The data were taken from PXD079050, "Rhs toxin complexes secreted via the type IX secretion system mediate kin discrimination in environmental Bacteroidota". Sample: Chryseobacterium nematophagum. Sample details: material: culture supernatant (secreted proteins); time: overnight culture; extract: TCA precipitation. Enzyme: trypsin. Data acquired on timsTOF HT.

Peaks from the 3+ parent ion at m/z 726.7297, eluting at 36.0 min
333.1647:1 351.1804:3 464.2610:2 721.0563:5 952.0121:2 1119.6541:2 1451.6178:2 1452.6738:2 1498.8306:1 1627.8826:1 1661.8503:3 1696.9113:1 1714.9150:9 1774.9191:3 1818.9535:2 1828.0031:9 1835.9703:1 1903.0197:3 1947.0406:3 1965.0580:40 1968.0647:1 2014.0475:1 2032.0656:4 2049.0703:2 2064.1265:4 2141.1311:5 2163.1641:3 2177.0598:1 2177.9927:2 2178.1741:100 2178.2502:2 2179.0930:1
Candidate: NVHLSEIHELRDFAIKEK
Match probability: 99%
Mods: none | Formula: C97H156N28O29 | Monoisotopic mass: 2177.1593 Da | Matched intensity: 89% | Bond coverage: 11 of 17 | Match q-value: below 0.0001 | From protein: Phosphoribosylamine--glycine ligase (purD, A0A3M7LCL0) | Residues: 43-60 | Protein's organism: Chryseobacterium nematophagum | Measured neutral mass: 2177.167 Da | Order taken from the database: I7-E9, L10-A14
Fragment ions: [(333.1647, "b3-H2O"), (351.1804, "b3"), (464.2610, "b4"), (721.0563, "parent-NH3^3"), (952.0121, "b16^2"), (1119.6541, "y9"), (1498.8306, "y12"), (1627.8826, "y13"), (1661.8503, "b14"), (1696.9113, "y14-H2O"), (1714.9150, "y14"), (1774.9191, "b15"), (1828.0031, "y15"), (1903.0197, "b16"), (1947.0406, "y16-H2O"), (1965.0580, "y16"), (2014.0475, "b17-H2O"), (2032.0656, "b17"), (2064.1265, "y17"), (2178.1741, "parent")]